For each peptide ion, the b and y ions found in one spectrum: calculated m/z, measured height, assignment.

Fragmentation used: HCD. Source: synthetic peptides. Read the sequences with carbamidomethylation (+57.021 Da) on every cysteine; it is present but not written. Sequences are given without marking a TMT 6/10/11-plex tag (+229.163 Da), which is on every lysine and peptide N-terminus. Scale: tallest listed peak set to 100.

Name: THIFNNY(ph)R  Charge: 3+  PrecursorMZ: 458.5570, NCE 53
175.119 30% (y1)
234.642 3% (b2^2+)
331.218 100% (b1)
418.149 7% (y2)
468.277 36% (b2)
532.192 5% (y3)
581.361 1% (b3)
646.234 4% (y4)
793.303 2% (y5)

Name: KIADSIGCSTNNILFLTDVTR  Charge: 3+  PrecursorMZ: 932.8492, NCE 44
175.119 40% (y1)
276.167 10% (y2)
294.218 13% (b1^2+)
350.760 9% (b2^2+)
375.235 50% (y3)
386.278 11% (b3^2+)
443.792 100% (b4^2+)
487.308 34% (b5^2+)
490.262 9% (y4)
543.850 10% (b6^2+)
572.361 13% (b7^2+)
587.428 32% (b1)
591.310 10% (y5)
652.376 6% (b8^2+)
695.892 4% (b9^2+)
700.512 9% (b2)
704.394 13% (y6)
771.549 6% (b3)
803.437 3% (b11^2+)
851.462 19% (y7)
860.459 2% (b12^2+)
886.576 39% (b4)
964.546 19% (y8)
973.608 16% (b5)
1077.630 5% (y9)
1086.692 3% (b6)
1143.714 5% (b7)
1191.673 3% (y10)
1303.744 2% (b8)
1305.716 3% (y11)
1390.776 1% (b9)
1493.796 2% (y13)

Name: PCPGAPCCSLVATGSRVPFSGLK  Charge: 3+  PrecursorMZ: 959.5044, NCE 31
376.276 49% (y1)
487.254 71% (b2)
489.360 8% (y2)
546.381 10% (y3)
633.413 11% (y4)
638.882 7% (y10^2+)
641.328 11% (b4)
712.365 100% (b5)
724.925 12% (y12^2+)
877.534 68% (y6)
950.955 52% (b16^2+)
976.603 19% (y7)
1000.489 17% (b17^2+)
1083.074 76% (y18^2+)
1118.593 15% (y19^2+)
1147.103 11% (y20^2+)
1195.630 90% (y21^2+)
1216.511 11% (b9)
1329.595 17% (b10)
1428.664 20% (b11)
1448.842 16% (y12)
1499.701 10% (b12)

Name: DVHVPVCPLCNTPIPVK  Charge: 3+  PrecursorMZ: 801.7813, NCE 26
286.702 12% (y3^2+)
291.166 2% (b3^2+)
340.700 7% (b4^2+)
345.197 4% (b1)
376.276 19% (y1)
389.226 2% (b5^2+)
391.771 7% (y5^2+)
438.761 7% (b6^2+)
442.294 3% (y6^2+)
444.266 3% (b2)
475.344 2% (y2)
518.776 29% (b7^2+)
567.302 5% (b8^2+)
572.397 100% (y3)
579.331 1% (y8^2+)
581.324 17% (b3)
623.844 23% (b9^2+)
680.393 71% (b4)
684.400 17% (y10^2+)
685.481 4% (y4)
703.860 16% (b10^2+)
760.881 23% (b11^2+)
764.415 8% (y11^2+)
782.534 100% (y5)
811.405 56% (b12^2+)
859.931 3% (b13^2+)
862.475 13% (y13^2+)
876.514 10% (b6)
883.581 11% (y6)
916.473 16% (b14^2+)
997.624 9% (y7)
1036.545 12% (b7)
1157.655 6% (y8)
1246.682 2% (b9)
1367.792 3% (y10)

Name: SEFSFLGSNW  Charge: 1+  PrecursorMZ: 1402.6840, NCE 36
205.097 1% (y1)
317.202 17% (b1)
319.140 1% (y2)
446.245 61% (b2)
593.313 50% (b3)
680.345 100% (b4)
827.414 59% (b5)
940.498 24% (b6)
997.519 19% (b7)
1084.551 6% (b8)
1198.594 4% (b9)

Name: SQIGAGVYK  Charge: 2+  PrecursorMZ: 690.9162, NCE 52
317.202 100% (b1)
376.276 26% (y1)
445.261 70% (b2)
539.339 13% (y2)
558.345 11% (b3)
615.366 18% (b4)
638.407 2% (y3)
686.403 9% (b5)
695.429 3% (y4)
743.425 10% (b6)
823.488 2% (y6)

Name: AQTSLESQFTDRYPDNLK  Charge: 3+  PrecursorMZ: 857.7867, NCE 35
301.207 41% (b1)
302.205 5% (y3^2+)
376.276 100% (y1)
408.245 6% (y5^2+)
429.266 31% (b2)
489.360 14% (y2)
530.314 18% (b3)
567.827 45% (y7^2+)
603.403 67% (y3)
617.346 27% (b4)
675.864 6% (y9^2+)
730.430 26% (b5)
797.407 19% (b12^2+)
813.428 9% (y11^2+)
815.482 58% (y5)
859.472 34% (b6)
921.465 6% (y13^2+)
946.504 16% (b7)
978.546 34% (y6)
984.979 46% (b15^2+)
1021.523 9% (y15^2+)
1042.000 10% (b16^2+)
1072.047 12% (y16^2+)
1074.563 19% (b8)
1098.542 5% (b17^2+)
1134.647 8% (y7)
1136.076 11% (y17^2+)
1221.631 8% (b9)
1437.706 19% (b11)

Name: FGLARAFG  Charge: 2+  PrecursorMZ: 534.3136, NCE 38
223.108 55% (y2)
294.145 8% (y3)
377.239 30% (b1)
387.745 100% (b5^2+)
423.263 15% (b6^2+)
434.260 31% (b2)
450.246 9% (y4)
496.798 18% (b7^2+)
521.283 11% (y5)
547.344 98% (b3)
618.381 45% (b4)
634.367 7% (y6)
691.389 50% (y7)

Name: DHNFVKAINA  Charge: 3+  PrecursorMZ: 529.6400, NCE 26
204.098 26% (y2)
298.653 84% (b3^2+)
317.182 6% (y3)
372.187 100% (b4^2+)
421.722 19% (b5^2+)
482.256 23% (b2)
596.299 19% (b3)
600.351 58% (b6^2+)
635.869 61% (b7^2+)
692.411 61% (b8^2+)
743.367 10% (b4)
745.477 61% (y5)
749.433 6% (b9^2+)
844.545 29% (y6)
991.614 10% (y7)